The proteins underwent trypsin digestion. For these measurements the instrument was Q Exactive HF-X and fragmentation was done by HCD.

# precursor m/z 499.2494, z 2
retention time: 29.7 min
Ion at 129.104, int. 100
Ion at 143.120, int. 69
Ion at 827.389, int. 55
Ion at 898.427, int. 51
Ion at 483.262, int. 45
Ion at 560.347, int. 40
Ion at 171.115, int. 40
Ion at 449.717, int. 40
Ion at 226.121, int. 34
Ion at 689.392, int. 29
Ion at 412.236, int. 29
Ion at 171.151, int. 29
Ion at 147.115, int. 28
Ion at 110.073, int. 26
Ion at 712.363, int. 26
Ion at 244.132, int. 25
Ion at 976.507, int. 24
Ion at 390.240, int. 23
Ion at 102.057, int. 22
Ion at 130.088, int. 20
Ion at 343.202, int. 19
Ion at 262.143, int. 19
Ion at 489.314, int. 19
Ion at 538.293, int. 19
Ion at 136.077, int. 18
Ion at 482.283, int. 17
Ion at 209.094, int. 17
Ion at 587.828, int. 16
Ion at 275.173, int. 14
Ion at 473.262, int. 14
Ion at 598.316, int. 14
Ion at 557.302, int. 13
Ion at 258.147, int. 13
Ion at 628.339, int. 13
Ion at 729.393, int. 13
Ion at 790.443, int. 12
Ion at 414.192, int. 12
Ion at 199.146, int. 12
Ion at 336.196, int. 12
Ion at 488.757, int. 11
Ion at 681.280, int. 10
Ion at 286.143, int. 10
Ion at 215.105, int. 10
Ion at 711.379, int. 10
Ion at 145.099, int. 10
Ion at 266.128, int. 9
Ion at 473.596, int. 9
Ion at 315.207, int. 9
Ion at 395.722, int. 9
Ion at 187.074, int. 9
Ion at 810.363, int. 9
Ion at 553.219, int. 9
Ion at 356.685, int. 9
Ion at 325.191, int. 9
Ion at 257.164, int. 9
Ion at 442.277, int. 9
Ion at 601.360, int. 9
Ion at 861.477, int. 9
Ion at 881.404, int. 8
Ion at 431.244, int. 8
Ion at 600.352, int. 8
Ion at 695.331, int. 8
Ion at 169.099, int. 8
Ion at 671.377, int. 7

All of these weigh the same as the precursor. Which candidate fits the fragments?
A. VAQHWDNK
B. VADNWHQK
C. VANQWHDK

The answer is VADNWHQK, option B. Tally of matched b and y ions: 6 for A, 11 for B and 7 for C.

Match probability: 99%
Annotated peaks: 129.104: y1-H2O, 143.120: a2, 827.389: y6, 898.427: y7, 171.115: b2, 449.717: y7^2, 412.236: y3, 147.115: y1, 110.073: immonium H, 712.363: y5, 130.088: y1-NH3, 275.173: y2, 598.316: y4, 258.147: a3, 286.143: b3, 810.363: y6-NH3, 553.219: int(DNWH), 356.685: y5^2, 257.164: y2-H2O, 881.404: y7-NH3, 695.331: y5-NH3